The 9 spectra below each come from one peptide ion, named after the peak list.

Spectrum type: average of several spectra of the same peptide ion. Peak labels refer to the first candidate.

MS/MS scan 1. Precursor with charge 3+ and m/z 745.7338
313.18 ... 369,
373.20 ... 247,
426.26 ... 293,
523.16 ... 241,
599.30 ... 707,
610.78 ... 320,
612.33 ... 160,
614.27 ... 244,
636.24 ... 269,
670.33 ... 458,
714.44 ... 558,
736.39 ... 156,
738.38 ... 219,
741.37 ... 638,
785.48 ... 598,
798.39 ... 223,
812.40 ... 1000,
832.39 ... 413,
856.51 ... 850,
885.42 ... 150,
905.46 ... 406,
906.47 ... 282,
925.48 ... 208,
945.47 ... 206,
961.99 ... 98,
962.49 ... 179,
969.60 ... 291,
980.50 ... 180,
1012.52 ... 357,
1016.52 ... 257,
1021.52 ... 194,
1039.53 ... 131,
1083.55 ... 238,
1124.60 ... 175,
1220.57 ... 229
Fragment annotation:
373.20: y3
599.30: y5
670.33: y6
741.37: y7
812.40: y8
925.48: y9
1012.52: y10
1083.55: y11
905.46: y19²⁺
961.99: y20²⁺
313.18: b3
426.26: b4
1039.53: b11
1021.52: b11-H2O
962.49: y20²⁺+i
Best hit: NVVLPTGGDVSIASIAAAPEPEK, 0.99

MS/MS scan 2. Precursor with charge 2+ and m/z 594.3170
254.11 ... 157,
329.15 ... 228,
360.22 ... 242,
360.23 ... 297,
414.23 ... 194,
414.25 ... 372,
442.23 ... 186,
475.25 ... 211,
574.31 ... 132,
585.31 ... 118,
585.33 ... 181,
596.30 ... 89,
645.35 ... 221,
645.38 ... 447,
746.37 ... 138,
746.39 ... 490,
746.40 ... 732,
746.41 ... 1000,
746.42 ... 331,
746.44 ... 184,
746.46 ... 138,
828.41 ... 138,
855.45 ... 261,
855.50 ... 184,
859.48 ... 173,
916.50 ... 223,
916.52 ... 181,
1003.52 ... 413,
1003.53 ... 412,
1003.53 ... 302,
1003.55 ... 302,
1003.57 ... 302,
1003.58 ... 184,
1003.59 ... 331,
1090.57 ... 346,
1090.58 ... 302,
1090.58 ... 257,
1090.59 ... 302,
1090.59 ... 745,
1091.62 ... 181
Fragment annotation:
360.22: y4
475.25: y5
574.31: y6
645.35: y7
746.40: y8
859.48: y9
916.52: y10
1003.53: y11
1090.58: y12
329.15: b4
442.23: b5
828.41: b9
254.11: b3-H2O
596.30: b7-H2O
414.23: a5
585.31: precursor-H2O²⁺
Best hit: PSSGITAVDAAAK, 0.99

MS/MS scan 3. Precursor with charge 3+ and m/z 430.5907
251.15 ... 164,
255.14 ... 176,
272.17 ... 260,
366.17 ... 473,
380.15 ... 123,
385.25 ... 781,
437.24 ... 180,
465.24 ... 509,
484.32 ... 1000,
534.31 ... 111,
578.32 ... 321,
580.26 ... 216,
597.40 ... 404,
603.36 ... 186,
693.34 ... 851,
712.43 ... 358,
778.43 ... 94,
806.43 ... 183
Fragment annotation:
272.17: y2
385.25: y3
484.32: y4
597.40: y5
712.43: y6
251.15: b2
366.17: b3
465.24: b4
578.32: b5
693.34: b6
806.43: b7
255.14: y2-NH3
437.24: a4
778.43: a7
Best hit: LHDVIDLVIPR, 0.99

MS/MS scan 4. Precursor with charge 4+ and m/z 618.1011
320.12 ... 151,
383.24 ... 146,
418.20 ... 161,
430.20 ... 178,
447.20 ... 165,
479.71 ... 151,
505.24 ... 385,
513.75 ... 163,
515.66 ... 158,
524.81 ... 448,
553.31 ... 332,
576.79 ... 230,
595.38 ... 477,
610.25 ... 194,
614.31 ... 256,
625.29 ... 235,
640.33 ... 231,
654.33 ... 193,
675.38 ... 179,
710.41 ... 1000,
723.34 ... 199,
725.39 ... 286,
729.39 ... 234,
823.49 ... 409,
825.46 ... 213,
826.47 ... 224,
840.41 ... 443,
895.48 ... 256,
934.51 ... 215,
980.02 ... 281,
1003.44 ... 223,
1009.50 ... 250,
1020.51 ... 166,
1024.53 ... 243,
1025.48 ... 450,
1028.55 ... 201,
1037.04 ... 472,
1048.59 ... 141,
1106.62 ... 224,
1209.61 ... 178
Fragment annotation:
383.24: y3
595.38: y5
710.41: y6
823.49: y7
1048.59: y9
524.81: y9²⁺
553.31: y10²⁺
1037.04: y19²⁺
729.39: y20³⁺
826.47: b8
934.51: y8-NH3
1028.55: y19-NH3²⁺
430.20: DASR internal
Best hit: LVALDASRPLAEQGPQLDLVVHK, 0.90

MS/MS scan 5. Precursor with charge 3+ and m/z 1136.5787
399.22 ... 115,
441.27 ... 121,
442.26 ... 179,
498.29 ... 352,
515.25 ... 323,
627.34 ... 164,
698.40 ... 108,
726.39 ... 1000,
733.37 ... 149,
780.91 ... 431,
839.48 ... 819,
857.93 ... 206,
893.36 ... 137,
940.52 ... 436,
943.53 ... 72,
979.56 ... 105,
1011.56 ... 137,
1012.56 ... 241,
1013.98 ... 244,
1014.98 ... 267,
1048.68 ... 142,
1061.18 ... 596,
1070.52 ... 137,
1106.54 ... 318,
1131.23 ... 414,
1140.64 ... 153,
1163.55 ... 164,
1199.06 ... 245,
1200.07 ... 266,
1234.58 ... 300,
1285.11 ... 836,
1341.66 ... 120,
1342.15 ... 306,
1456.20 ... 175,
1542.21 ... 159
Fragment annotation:
733.37: y6
1013.98: y18²⁺
1070.52: y19²⁺
1163.55: y21²⁺
1199.06: y22²⁺
1234.58: y23²⁺
1285.11: y24²⁺
1341.66: y25²⁺
1061.18: y30³⁺
441.27: b4
498.29: b5
726.39: b7
839.48: b8
940.52: b9
1011.56: b10
698.40: a7
399.22: GDLI internal
1342.15: y25²⁺+i
Best hit: LIVDGDLITAADALEQGLHGTEAEEIATEWVK, 0.90

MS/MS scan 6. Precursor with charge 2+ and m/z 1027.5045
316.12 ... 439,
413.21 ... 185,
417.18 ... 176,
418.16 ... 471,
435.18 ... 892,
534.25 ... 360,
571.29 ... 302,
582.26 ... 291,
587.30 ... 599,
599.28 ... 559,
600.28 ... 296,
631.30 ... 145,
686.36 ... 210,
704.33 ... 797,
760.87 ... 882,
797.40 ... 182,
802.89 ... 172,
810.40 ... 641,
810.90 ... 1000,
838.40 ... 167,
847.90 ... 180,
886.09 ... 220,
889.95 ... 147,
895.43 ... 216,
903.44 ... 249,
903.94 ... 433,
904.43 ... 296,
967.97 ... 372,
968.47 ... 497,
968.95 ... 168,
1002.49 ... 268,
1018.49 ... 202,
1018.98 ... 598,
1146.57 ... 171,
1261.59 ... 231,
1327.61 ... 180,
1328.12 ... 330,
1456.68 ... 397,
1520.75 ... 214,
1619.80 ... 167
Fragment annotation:
435.18: y3
534.25: y4
903.44: b8
1002.49: b9
1146.57: b11
704.33: b13²⁺
1520.75: b14
760.87: b14²⁺
1619.80: b15
810.40: b15²⁺
967.97: b17²⁺
417.18: y3-H2O
1018.49: precursor-H2O²⁺
1018.98: precursor-NH3²⁺
316.12: WE internal
810.90: b15²⁺+i
968.47: b17²⁺+i
968.95: b17²⁺+2i
Best hit: LVGAHYDFVSGNFLVWET, 0.90

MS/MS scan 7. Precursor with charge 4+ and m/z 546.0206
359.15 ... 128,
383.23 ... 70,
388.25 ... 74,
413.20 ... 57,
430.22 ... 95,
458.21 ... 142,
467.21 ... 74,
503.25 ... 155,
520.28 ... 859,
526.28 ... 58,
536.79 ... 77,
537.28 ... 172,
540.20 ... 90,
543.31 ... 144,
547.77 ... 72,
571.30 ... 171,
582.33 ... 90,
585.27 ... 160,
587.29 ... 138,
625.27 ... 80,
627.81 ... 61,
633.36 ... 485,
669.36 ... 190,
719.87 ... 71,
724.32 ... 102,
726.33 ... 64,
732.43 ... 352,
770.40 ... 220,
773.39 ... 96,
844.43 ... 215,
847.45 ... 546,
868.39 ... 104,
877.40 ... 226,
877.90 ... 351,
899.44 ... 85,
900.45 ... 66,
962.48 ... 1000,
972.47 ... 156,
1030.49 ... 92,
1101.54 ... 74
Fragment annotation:
388.25: y4
582.33: y6
669.36: y7
770.40: y8
899.44: y9
1030.49: y10
1101.54: y11
719.87: y14²⁺
877.40: y17²⁺
585.27: y17³⁺
868.39: y17-H2O²⁺
726.33: b7-NH3
877.90: y17²⁺+i
900.45: y9+i
Best hit: LNSIGEESHLAMETSGHGALK, 0.90

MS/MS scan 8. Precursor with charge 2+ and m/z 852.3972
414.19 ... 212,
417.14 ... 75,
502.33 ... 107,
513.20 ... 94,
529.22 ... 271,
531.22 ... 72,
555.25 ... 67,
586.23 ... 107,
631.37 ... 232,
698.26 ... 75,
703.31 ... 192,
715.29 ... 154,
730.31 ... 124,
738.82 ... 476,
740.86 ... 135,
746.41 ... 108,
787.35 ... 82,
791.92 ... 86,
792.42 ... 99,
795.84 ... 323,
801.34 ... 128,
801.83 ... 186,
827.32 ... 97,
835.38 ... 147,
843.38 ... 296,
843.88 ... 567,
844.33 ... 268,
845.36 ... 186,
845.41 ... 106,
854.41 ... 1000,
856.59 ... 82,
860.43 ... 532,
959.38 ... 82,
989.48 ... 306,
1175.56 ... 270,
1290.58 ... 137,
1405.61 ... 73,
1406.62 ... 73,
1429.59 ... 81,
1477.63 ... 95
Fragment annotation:
502.33: y4
631.37: y5
746.41: y6
860.43: y7
989.48: y8
1175.56: y9
1290.58: y10
1405.61: y11
703.31: y11²⁺
738.82: y12²⁺
795.84: y13²⁺
414.19: b4
529.22: b5
715.29: b6
844.33: b7
1429.59: b12
730.31: y12-NH3²⁺
698.26: b6-NH3
827.32: b7-NH3
843.38: precursor-H2O²⁺
843.88: precursor-NH3²⁺
1406.62: y11+i
Best hit: LNADDWENDENLKK, 0.99

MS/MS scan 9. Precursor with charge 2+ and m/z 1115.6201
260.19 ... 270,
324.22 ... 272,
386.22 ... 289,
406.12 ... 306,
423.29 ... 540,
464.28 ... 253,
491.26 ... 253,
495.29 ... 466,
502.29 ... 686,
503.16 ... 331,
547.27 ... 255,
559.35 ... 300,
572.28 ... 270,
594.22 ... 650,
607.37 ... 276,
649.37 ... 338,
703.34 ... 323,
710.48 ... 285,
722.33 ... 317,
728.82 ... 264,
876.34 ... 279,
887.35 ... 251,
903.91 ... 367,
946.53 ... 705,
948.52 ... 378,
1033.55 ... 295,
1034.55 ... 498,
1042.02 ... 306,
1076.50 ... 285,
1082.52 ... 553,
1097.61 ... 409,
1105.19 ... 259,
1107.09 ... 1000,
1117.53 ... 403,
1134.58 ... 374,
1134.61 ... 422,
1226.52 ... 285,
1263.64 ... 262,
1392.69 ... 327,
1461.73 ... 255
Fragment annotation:
260.19: y2
502.29: y5
649.37: y6
946.53: y9
1033.55: y10
1134.61: y11
1263.64: y12
324.22: b3
423.29: b4
607.37: b6-H2O
1107.09: precursor-NH3²⁺
Best hit: LPLVTTLTQETSPSIFGNAIK, 0.90

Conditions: Sample species: Zea mays. Fragmentation | CID.